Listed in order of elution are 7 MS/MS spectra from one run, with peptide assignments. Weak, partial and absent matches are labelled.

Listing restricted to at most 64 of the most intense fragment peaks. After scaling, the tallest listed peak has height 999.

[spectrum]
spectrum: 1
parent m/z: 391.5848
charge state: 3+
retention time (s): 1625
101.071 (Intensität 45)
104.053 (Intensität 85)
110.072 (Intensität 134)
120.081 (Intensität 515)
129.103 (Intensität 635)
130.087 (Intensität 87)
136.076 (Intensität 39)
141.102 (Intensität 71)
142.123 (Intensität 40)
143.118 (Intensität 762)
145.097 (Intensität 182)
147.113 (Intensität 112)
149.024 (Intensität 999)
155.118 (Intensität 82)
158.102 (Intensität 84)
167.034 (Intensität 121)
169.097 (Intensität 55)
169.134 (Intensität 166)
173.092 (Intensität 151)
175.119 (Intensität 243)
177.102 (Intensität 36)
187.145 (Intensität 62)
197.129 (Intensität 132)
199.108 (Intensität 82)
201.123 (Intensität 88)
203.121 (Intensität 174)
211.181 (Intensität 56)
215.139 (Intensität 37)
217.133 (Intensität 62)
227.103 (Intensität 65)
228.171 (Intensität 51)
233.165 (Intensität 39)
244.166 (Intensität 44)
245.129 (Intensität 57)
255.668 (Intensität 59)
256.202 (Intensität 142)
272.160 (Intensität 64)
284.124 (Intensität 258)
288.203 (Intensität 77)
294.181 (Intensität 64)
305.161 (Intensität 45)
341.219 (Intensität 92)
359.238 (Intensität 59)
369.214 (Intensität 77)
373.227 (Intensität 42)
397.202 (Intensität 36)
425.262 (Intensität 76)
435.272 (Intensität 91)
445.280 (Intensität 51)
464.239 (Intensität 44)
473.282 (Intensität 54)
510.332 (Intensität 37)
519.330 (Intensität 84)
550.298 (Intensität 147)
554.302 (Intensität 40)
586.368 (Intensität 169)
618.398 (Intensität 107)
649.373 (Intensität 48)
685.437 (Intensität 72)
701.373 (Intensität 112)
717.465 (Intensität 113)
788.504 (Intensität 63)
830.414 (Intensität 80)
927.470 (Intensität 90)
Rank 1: [+57.0215]-LITAVVKPFK (confidence 0.70) / none of these (confidence 0.30)
Measured neutral mass: 1171.733 Da
Peak labels: 120.08 is imm. F, 129.10 is y(1)-H2O, 130.09 is y(1)-NH3, 143.12 is a(1), 147.11 is y(1), 256.20 is a(2), 272.16 is internal TAV, 294.18 is y(2), 359.24 is y(6)(2+), 373.23 is y(3)-H2O, 445.28 is y(8)(2+), 519.33 is y(4), 618.40 is y(5), 717.47 is y(6), 788.50 is y(7)

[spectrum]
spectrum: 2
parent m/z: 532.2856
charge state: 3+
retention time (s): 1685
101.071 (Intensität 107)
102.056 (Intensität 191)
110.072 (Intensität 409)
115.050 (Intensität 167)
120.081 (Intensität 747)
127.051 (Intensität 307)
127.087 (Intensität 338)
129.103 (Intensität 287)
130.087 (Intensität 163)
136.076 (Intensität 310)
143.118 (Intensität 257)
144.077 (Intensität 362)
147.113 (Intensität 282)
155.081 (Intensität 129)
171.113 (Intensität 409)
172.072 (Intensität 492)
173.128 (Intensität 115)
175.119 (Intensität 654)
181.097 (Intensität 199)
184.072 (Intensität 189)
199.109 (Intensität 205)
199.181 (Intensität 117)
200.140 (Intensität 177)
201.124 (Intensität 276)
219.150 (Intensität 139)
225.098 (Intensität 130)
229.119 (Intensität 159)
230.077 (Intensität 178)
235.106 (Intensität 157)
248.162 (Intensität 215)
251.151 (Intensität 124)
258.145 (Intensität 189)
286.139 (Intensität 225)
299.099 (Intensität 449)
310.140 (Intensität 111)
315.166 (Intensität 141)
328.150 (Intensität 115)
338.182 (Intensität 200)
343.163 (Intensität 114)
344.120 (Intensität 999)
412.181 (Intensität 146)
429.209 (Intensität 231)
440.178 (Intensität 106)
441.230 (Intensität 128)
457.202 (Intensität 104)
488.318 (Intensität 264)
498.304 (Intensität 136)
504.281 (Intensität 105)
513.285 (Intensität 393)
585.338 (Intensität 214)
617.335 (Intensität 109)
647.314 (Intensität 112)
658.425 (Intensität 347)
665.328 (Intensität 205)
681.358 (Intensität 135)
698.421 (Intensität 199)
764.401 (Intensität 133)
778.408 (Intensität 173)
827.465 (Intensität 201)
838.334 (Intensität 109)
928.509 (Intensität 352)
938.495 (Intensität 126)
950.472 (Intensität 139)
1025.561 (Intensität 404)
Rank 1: [+57.0215]-GGGDILPTELSHITK (confidence 0.65) / none of these (confidence 0.35)
Measured neutral mass: 1593.835 Da
Peak labels: 102.06 is imm. E, 110.07 is imm. H, 115.05 is b(1), 129.10 is y(1)-H2O, 130.09 is y(1)-NH3, 144.08 is a(2), 147.11 is y(1), 172.07 is b(2), 230.08 is internal GGD, 248.16 is y(2), 286.14 is internal GDI, 310.14 is internal PTE-H2O, 328.15 is internal PTE, 338.18 is internal LSH, 343.16 is internal GGDI, 344.12 is b(4), 429.21 is a(5), 457.20 is b(5), 498.30 is y(4), 504.28 is y(9)-H2O(2+), 513.29 is y(9)(2+), 585.34 is y(5), 665.33 is internal PTELSH, 698.42 is y(6), 827.47 is y(7), 928.51 is y(8), 1025.56 is y(9)

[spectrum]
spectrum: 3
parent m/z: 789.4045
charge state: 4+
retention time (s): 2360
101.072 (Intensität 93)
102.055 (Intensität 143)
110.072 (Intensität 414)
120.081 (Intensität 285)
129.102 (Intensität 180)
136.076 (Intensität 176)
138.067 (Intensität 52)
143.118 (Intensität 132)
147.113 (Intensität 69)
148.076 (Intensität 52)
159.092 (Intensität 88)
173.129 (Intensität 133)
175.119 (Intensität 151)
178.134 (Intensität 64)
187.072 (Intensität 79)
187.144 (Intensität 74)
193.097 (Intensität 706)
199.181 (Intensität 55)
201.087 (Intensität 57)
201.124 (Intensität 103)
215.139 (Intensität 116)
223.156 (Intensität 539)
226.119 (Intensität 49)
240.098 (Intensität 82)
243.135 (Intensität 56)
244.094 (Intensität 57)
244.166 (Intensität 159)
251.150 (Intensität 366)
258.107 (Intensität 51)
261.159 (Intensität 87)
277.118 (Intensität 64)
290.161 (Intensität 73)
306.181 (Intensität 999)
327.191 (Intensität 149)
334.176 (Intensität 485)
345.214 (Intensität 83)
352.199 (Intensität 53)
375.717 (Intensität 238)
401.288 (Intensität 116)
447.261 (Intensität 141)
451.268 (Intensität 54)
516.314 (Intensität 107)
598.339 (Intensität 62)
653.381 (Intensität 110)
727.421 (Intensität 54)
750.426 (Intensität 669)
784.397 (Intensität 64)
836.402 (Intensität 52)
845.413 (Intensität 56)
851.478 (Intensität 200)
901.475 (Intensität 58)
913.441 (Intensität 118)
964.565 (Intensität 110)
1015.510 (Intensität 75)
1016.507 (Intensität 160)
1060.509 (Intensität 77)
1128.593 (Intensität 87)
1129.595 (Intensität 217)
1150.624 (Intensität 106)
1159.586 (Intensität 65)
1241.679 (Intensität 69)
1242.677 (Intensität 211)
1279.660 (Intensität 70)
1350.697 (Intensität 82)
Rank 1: HITVFEGEFVDKGETIAEGELTPHDILR picked at isotope +2 (confidence 0.99)
PTMs: none | Bond coverage: 19 of 27 | Measured neutral mass: 3153.589 Da (M+2 peak) | Residues the ladder does not order: H1-I2, E6-G7, D11-T15, G19-E20
Peak labels: 102.06 is imm. E, 110.07 is imm. H, 120.08 is imm. F, 173.13 is internal TV-CO, 175.12 is y(1), 187.07 is internal EG, 187.14 is internal IT-CO, 201.09 is internal AE, 201.12 is internal TV, 215.14 is internal IT, 223.16 is a(2), 240.10 is internal AEG-H2O, 243.14 is internal EL, 251.15 is b(2), 258.11 is internal AEG, 277.12 is internal FE, 327.19 is y(5)(2+), 352.20 is b(3), 375.72 is y(6)(2+), 401.29 is y(3), 451.27 is b(4), 516.31 is y(4), 598.34 is b(5), 653.38 is y(5), 750.43 is y(6), 784.40 is b(7), 836.40 is b(15)-H2O(2+), 845.41 is b(15)(2+), 851.48 is y(7), 913.44 is b(8), 964.57 is y(8), 1060.51 is b(9), 1150.62 is y(10), 1159.59 is b(10), 1279.66 is y(11), 1350.70 is y(12)

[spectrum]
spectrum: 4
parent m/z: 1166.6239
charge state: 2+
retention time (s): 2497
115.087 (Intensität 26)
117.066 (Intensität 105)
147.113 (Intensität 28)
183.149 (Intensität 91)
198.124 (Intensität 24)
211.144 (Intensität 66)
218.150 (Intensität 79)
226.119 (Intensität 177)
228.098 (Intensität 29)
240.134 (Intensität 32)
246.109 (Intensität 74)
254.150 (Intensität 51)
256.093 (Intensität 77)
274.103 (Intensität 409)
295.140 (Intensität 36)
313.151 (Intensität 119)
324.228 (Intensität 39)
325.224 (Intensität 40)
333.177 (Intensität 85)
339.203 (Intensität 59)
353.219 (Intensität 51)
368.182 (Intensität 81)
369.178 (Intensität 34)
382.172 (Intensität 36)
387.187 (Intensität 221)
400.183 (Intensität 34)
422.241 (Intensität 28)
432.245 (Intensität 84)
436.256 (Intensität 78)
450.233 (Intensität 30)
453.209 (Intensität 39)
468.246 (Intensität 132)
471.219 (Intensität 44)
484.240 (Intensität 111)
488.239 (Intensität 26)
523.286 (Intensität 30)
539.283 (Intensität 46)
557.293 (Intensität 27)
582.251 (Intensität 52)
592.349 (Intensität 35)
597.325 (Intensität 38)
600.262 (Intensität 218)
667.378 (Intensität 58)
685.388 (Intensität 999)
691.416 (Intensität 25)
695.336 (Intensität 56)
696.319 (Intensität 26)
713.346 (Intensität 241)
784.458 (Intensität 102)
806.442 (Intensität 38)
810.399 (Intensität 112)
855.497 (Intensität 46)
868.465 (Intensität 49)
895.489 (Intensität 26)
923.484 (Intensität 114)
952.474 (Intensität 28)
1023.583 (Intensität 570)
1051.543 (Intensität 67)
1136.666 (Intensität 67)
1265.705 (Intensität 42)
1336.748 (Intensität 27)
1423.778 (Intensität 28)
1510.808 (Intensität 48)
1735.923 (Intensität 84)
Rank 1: [+57.0215]-SELPLPQSSAEIPAAVPGVVDAK (confidence 0.70) / none of these (confidence 0.30)
Measured neutral mass: 2331.233 Da
Peak labels: 117.07 is a(1), 147.11 is y(1), 183.15 is internal LP-CO, 198.12 is internal PQ-CO, 211.14 is internal LP, 218.15 is y(2), 226.12 is internal PQ, 240.13 is internal PAA, 246.11 is a(2), 254.15 is internal VPG, 256.09 is b(2)-H2O, 274.10 is b(2), 295.14 is internal PQS-H2O, 313.15 is internal PQS, 324.23 is internal LPL, 333.18 is y(3), 339.20 is internal LPQ, 353.22 is internal IPAA, 369.18 is b(3)-H2O, 387.19 is b(3), 400.18 is internal PQSS, 432.25 is y(4), 436.26 is internal PLPQ, 468.25 is internal PGVVD, 471.22 is internal PQSSA, 484.24 is b(4), 523.29 is internal PLPQS, 539.28 is internal PGVVDA, 597.33 is b(5), 600.26 is internal PQSSAE, 667.38 is y(7)-H2O, 685.39 is y(7), 784.46 is y(8), 855.50 is y(9), 868.47 is y(18)(2+), 1023.58 is y(11), 1136.67 is y(12), 1265.71 is y(13), 1336.75 is y(14), 1423.78 is y(15), 1510.81 is y(16), 1735.92 is y(18)

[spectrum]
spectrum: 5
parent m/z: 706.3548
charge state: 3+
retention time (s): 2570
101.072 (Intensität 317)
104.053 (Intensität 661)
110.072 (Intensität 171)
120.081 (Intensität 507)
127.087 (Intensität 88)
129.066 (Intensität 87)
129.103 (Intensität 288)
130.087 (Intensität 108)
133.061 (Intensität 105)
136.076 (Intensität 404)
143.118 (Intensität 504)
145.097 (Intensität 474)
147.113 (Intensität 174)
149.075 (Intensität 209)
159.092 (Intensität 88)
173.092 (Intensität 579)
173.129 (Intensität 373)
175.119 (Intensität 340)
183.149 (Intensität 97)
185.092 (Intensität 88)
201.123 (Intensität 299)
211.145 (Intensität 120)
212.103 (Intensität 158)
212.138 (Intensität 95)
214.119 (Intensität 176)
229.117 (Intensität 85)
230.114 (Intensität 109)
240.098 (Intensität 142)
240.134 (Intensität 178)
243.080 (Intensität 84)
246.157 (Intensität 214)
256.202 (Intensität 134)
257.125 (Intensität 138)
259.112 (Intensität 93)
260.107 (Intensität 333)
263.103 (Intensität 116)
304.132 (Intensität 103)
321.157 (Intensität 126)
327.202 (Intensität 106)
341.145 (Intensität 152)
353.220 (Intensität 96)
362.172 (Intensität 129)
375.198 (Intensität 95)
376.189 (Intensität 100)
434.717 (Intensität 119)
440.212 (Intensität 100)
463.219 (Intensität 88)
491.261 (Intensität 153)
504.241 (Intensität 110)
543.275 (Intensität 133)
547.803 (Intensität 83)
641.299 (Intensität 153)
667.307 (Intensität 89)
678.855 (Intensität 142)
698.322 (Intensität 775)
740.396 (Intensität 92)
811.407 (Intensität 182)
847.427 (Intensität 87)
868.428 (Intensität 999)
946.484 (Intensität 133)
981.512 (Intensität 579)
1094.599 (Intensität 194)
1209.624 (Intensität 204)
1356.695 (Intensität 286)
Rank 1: TAMQQTVFDILGIGHEEAR picked at isotope +1 (confidence 0.99)
PTMs: none | Bond coverage: 14 of 18 | Measured neutral mass: 2116.043 Da (M+1 peak) | Residues the ladder does not order: T1-A2, Q4-V7
Peak labels: 101.07 is imm. Q, 104.05 is imm. M, 110.07 is imm. H, 120.08 is imm. F, 145.10 is a(2), 173.09 is b(2), 173.13 is internal TV-CO, 175.12 is y(1), 201.12 is internal TV, 212.10 is internal QT-H2O, 229.12 is internal DI, 230.11 is internal QT, 246.16 is y(2), 257.13 is internal QQ, 260.11 is internal MQ, 263.10 is internal FD, 304.13 is b(3), 321.16 is y(5)(2+), 362.17 is internal VFD, 375.20 is y(3), 376.19 is internal FDI, 434.72 is y(8)(2+), 463.22 is internal TVFD, 491.26 is y(9)(2+), 504.24 is y(4), 547.80 is y(10)(2+), 641.30 is y(5), 678.86 is y(12)(2+), 698.32 is y(6), 811.41 is y(7), 868.43 is y(8), 981.51 is y(9), 1094.60 is y(10), 1209.62 is y(11), 1356.70 is y(12)

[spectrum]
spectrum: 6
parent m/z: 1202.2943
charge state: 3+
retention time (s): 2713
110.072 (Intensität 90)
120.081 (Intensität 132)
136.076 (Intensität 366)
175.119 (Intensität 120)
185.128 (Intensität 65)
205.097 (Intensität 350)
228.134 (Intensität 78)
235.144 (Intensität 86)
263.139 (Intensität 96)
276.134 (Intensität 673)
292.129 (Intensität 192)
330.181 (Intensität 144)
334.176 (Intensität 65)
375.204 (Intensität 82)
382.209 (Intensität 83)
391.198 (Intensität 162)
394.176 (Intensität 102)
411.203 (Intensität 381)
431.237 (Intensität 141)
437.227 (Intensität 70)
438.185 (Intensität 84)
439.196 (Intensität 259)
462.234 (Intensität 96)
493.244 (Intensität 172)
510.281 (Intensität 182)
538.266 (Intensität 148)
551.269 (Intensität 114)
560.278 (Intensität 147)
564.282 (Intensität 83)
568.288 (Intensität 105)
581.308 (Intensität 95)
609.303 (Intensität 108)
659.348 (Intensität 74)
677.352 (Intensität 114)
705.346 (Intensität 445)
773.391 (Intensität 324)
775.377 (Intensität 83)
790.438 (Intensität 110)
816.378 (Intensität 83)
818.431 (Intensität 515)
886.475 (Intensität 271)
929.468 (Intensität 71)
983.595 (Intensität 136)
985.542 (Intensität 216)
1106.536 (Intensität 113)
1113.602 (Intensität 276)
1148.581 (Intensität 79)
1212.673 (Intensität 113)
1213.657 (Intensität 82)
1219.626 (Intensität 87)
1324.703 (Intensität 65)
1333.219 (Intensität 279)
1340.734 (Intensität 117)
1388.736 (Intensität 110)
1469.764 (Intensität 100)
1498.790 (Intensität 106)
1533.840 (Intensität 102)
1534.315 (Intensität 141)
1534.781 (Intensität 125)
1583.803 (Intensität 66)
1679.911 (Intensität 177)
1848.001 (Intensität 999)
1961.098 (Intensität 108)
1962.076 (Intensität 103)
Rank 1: FGAYVATTQPGLNWHIPAPIEQVQVINVEQQR picked at isotope +1 (confidence 0.55) / FGAYVATTQ[+0.9840]PGLNWHIPAPIEQVQVINVEQQR (confidence 0.40)
The 1 Da shift has two readings: isotope or deamidation.
Measured neutral mass: 3603.861 Da (M+1 peak)
Peak labels, assuming the first: 110.07 is imm. H, 120.08 is imm. F, 136.08 is imm. Y, 175.12 is y(1), 205.10 is b(2), 228.13 is internal LN, 235.14 is internal YV-CO, 263.14 is internal YV, 276.13 is b(3), 292.13 is internal GAY, 330.18 is y(5)(2+), 334.18 is internal AYV, 382.21 is internal PGLN, 391.20 is internal GAYV, 411.20 is a(4), 431.24 is y(3), 437.23 is internal WHI, 439.20 is b(4), 538.27 is b(5), 560.28 is y(4), 568.29 is internal PGLNW, 581.31 is a(6), 609.30 is b(6), 659.35 is y(5), 705.35 is internal PGLNWH, 773.39 is y(6), 886.48 is y(7), 985.54 is y(8), 1113.60 is y(9), 1212.67 is y(10), 1324.70 is y(23)-NH3(2+), 1333.22 is y(23)(2+), 1340.73 is y(11), 1388.74 is y(24)-NH3(2+), 1469.76 is y(12), 1679.91 is y(14), 1848.00 is y(16), 1961.10 is y(17)

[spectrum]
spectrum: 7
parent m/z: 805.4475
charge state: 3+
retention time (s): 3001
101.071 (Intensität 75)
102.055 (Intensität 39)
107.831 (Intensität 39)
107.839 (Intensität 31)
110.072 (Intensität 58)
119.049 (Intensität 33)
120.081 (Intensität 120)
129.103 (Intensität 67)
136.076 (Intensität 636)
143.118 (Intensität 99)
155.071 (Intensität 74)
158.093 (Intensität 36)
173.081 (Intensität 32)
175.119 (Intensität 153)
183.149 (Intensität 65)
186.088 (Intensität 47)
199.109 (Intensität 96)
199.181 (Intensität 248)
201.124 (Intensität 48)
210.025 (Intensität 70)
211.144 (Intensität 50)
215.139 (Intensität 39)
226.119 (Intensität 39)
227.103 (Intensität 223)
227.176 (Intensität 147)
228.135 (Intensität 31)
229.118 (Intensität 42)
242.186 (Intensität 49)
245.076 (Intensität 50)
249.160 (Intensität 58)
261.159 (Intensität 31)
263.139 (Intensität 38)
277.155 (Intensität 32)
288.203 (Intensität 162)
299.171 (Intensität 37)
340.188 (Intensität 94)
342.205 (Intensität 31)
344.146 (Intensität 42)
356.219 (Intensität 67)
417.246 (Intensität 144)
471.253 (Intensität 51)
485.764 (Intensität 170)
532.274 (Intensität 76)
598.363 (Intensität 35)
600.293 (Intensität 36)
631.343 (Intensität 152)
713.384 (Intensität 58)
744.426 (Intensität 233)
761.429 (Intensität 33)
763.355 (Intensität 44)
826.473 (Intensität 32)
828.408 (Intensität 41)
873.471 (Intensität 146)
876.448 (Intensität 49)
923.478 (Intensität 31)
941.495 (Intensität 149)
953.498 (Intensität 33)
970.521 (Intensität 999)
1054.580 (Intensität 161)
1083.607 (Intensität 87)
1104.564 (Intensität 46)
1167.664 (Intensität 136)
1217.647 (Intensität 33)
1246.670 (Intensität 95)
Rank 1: LIEVDKQDLLYLPEIVDEIR picked at isotope +1 (confidence 0.99)
PTMs: none | Bond coverage: 15 of 19 | Measured neutral mass: 2413.321 Da (M+1 peak) | Residues the ladder does not order: V4-Q7
Peak labels: 101.07 is imm. Q, 102.06 is imm. E, 136.08 is imm. Y, 158.09 is y(1)-NH3, 175.12 is y(1), 183.15 is internal LP-CO, 199.11 is internal PE-CO, 199.18 is a(2), 201.12 is internal EV-CO, 211.14 is internal LP, 227.10 is internal PE, 227.18 is b(2), 229.12 is internal EV, 245.08 is internal DE, 249.16 is internal LY-CO, 277.16 is internal LY, 288.20 is y(2), 340.19 is internal LPE, 342.21 is internal IEV, 344.15 is internal EVD, 356.22 is b(3), 417.25 is y(3), 471.25 is b(8)(2+), 485.76 is y(8)(2+), 532.27 is y(4), 631.34 is y(5), 744.43 is y(6), 826.47 is b(7), 873.47 is y(7), 923.48 is b(8)-H2O, 941.50 is b(8), 953.50 is y(8)-NH3, 970.52 is y(8), 1054.58 is b(9), 1083.61 is y(9), 1167.66 is b(10), 1246.67 is y(10)

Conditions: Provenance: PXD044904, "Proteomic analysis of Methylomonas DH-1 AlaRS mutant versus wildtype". The sample derives from Methylomonas sp. The study asks why a single-point mutation (L219M) in alanyl-tRNA synthetase raises lactate tolerance in the methanotroph Methylomonas sp. DH-1. Whole-cell proteomes of strains carrying wild-type AlaRS or AlaRS L219M were compared under normal growth and lactate stress. Recorded for this sample: strain: DH-1; material: cells; medium: nitrate mineral salts medium with 20% methane. The protein sample was treated with trypsin for digestion. Fragmentation was carried out by HCD, with Q Exactive Plus as the instrument.